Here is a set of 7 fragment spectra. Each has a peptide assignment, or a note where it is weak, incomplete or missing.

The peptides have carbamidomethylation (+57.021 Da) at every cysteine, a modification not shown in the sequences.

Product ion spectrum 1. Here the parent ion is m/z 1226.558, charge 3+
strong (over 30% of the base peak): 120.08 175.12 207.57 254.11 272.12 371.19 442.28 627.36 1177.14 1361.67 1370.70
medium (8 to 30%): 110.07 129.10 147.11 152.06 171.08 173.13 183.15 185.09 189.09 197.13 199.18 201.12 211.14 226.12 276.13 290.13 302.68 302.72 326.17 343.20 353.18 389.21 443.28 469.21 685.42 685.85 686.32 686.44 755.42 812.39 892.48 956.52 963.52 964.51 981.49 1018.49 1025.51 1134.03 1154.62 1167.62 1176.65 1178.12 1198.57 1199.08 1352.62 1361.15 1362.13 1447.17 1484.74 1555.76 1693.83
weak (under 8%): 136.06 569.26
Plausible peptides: not identified

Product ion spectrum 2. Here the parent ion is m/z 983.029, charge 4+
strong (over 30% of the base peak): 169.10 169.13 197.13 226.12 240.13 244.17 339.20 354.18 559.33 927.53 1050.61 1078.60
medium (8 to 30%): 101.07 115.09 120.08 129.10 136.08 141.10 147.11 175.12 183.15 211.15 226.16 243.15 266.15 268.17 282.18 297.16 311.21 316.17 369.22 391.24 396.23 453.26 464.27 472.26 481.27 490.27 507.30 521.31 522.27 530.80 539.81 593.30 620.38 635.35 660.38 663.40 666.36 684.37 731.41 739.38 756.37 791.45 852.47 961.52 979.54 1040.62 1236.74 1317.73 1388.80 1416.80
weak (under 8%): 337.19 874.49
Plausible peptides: no confident match

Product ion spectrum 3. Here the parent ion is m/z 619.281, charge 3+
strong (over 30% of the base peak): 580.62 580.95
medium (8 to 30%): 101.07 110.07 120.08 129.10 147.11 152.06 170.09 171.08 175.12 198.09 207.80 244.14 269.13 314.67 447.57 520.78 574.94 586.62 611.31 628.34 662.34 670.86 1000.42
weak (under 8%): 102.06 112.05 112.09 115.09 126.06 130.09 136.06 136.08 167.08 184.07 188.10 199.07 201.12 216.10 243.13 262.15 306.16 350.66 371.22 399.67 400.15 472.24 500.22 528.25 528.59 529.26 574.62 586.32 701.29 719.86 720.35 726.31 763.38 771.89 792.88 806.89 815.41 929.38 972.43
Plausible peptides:
#1 QSSDSGRPMAIPMRS[Phospho]R (0.99)
Fragment matches: 101.07 [a1]; 112.09 [Imm-R-17]; 175.12 [y1]; 188.10 [a2]; 198.09 [b2-18]; 199.07 [b2-17]; 216.10 [b2]; 244.14 [y2-98]; 314.67 [y5-98^2+]; 350.66 [b7-18^2+]; 371.22 [y6-98^2+]; 399.67 [b8-17^2+]; 400.15 [b4-18]; 472.24 [y8-98^2+]; 500.22 [b10-18^2+]; 520.78 [y9-98^2+]; 586.62 [precursor-98^3+]; 628.34 [y5-98]; 670.86 [y12-98^2+]; 701.29 [b7-17]; 719.86 [y12^2+]; 720.35 [y12^2+ iso1]; 726.31 [y5]; 771.89 [y14-98^2+]; 815.41 [y15-98^2+]; 929.38 [b9-17]; 1000.42 [b10-17]

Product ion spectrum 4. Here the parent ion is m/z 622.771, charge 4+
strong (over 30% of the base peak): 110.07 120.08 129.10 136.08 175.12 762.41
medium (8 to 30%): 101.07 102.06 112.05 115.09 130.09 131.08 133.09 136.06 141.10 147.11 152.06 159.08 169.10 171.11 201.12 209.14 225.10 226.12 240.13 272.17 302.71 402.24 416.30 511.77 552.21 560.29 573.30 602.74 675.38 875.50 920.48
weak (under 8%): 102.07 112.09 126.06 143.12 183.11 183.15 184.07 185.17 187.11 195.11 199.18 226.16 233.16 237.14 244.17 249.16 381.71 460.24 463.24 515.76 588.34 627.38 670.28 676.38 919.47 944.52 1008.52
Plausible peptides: not identified

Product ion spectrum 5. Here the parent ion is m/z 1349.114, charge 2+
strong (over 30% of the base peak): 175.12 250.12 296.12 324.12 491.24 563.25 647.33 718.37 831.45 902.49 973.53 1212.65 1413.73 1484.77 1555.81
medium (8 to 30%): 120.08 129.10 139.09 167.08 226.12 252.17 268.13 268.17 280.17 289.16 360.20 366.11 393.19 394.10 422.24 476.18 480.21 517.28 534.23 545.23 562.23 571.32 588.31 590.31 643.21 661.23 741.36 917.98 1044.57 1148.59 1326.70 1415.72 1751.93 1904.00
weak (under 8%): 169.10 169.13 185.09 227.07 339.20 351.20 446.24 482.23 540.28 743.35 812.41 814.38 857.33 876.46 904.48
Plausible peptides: unidentified

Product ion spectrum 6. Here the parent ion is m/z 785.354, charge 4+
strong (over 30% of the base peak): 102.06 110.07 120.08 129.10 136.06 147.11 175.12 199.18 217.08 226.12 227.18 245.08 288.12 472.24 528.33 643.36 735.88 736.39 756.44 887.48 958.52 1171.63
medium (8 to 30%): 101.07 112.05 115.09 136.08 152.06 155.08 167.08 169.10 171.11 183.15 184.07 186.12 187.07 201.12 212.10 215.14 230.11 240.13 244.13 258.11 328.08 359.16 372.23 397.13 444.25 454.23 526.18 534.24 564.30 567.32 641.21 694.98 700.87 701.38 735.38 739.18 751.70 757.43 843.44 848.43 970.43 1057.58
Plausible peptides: none found

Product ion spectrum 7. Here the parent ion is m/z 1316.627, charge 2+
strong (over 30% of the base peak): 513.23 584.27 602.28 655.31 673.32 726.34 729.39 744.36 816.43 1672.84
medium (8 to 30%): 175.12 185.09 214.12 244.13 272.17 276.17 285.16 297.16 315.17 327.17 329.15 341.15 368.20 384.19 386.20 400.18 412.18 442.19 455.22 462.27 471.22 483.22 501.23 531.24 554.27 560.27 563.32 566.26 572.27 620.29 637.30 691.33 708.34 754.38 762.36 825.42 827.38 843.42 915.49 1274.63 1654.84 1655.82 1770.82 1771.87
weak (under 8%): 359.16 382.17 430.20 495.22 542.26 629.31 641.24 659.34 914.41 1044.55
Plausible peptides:
#1 TTSSTAAAAVPSTITEEVSPS[Phospho]TSVTR isolated at M+1 (0.85)
#2 TTSSTAAAAVPSTITEEVSPST[Phospho]SVTR isolated at M+1 (0.10)
The doubt is over which residue is modified.
Fragment matches (first sequence): 175.12 [y1]; 185.09 [b2-18]; 214.12 [AAA internal]; 244.13 [TAA internal]; 276.17 [y2]; 285.16 [AAAA internal]; 315.17 [TAAA internal]; 359.16 [b4-18]; 462.27 [y4]; 531.24 [b6-18]; 563.32 [y5]; 602.28 [b7-18]; 620.29 [b7]; 673.32 [b8-18]; 691.33 [b8]; 729.39 [y7-98]; 744.36 [b9-18]; 762.36 [b9]; 816.43 [y8-98]; 827.38 [y7]; 843.42 [b10-18]; 914.41 [y8]; 915.49 [y9-98]; 1044.55 [y10-98]; 1274.63 [y12-98]; 1672.84 [y16-98]; 1770.82 [y16]

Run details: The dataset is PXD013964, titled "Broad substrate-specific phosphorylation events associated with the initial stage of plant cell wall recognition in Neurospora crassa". The sample was taken from Neurospora crassa. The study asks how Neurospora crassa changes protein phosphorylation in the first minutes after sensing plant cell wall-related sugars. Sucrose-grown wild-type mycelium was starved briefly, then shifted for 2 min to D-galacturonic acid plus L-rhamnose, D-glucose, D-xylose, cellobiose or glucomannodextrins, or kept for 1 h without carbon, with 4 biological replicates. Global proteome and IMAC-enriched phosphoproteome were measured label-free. MS/MS acquired on Q Exactive.